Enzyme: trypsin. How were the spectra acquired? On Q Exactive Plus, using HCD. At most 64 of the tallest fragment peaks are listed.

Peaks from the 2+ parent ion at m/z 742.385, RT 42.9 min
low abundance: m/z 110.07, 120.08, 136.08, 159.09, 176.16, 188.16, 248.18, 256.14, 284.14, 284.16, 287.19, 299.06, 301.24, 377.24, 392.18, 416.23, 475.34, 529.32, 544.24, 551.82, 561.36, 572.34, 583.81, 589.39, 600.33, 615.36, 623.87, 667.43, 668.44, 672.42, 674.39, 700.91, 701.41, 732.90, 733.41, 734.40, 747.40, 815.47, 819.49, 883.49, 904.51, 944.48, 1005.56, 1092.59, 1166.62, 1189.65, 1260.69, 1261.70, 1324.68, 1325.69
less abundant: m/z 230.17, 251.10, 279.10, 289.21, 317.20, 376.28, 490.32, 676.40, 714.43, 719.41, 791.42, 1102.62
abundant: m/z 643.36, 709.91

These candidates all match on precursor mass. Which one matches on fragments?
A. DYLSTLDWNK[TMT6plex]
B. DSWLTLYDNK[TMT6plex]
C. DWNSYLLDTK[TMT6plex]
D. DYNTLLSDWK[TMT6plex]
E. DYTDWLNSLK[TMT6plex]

Choose A, DYLSTLDWNK[TMT6plex].

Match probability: 0.99
What each peak is:
230.17	tag ion
376.28	y1
279.10	b2
251.10	a2
490.32	y2
791.42	y4
676.40	y3
392.18	b3
136.08	imm. Y
904.51	y5
1092.59	y7
1005.56	y6
159.09	imm. W